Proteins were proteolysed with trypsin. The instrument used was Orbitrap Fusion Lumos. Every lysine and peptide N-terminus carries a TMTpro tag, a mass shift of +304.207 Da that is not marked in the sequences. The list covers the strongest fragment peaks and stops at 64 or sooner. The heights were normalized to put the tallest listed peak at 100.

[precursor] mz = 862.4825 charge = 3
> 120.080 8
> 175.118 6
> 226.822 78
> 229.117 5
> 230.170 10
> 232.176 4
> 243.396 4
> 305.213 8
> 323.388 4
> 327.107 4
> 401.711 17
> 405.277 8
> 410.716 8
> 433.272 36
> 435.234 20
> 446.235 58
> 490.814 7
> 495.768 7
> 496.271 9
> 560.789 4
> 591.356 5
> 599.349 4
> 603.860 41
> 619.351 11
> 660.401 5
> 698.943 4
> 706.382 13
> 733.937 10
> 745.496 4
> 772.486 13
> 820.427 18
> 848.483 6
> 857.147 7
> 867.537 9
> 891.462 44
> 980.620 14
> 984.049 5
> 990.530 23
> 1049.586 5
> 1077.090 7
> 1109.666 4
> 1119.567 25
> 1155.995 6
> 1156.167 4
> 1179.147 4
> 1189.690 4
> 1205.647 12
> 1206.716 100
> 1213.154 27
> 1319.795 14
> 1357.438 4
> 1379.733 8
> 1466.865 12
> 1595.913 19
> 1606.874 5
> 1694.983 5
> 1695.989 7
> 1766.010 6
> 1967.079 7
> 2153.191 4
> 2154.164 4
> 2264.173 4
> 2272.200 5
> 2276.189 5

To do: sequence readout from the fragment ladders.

The uncharged mass of the precursor at m/z 862.4825 (3+) is 2584.426 Da.

y-ion ladder, read starting at the C-terminus, from H2O plus a proton (19.018):
y1 175.118: +156.100 = R
y3 435.234: +260.116 = possibly L/I + M(+15.99), or P + Y
y4 867.537: +432.303 = K(+304.21)
y5 980.620: +113.083 = L/I
y6 1109.666: +129.046 = E
y7 1206.716: +97.050 = P
y8 1319.795: +113.079 = L/I
y9 1466.865: +147.070 = F
y10 1595.913: +129.048 = E
y11 1694.983: +99.070 = V
y12 1766.010: +71.027 = A
y14 1967.079: +201.069 = possibly N + S
Final y -> MH+: 618.35 = possibly Q + W, after taking off the terminal +304.21

b ions, from the N-terminus, starting at a proton (1.007):
b1 433.272: +432.265 = Q with the terminal +304.21
b2 619.351: +186.079 = W
b3 706.382: +87.031 = S
b4 820.427: +114.045 = N
b5 891.462: +71.035 = A
b6 990.530: +99.068 = V
b7 1119.567: +129.037 = E
b9 1379.733: +260.166 = possibly F + L/I

Result: QWSNAVEFLPELK[gap 260.116]R, incomplete where a mass is shown. Read L as L or I.

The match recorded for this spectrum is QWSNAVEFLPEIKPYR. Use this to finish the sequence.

260.116 = PY (calculated 260.116)
Total: 2584.430 Da calculated, 2584.426 Da from the precursor.

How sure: 0.99
Fragment ions: 175.118 [y1] | 435.234 [y3] | 867.537 [y4] | 980.620 [y5] | 490.814 [y5++] | 1109.666 [y6] | 1206.716 [y7] | 603.860 [y7++] | 1319.795 [y8] | 660.401 [y8++] | 1466.865 [y9] | 733.937 [y9++] | 1595.913 [y10] | 1694.983 [y11] | 1766.010 [y12] | 1967.079 [y14] | 984.049 [y14++] | 1077.090 [y15++] | 433.272 [b1] | 619.351 [b2] | 706.382 [b3] | 820.427 [b4] | 891.462 [b5] | 990.530 [b6] | 1119.567 [b7] | 1379.733 [b9] | 1189.690 [y7-NH3] | 405.277 [a1] | 591.356 [a2] | 229.117 [int(VE)] | 772.486 [int(PEIK)] | 120.080 [F immonium] | 305.213 [intact tag] | 1695.989 [y11 13C]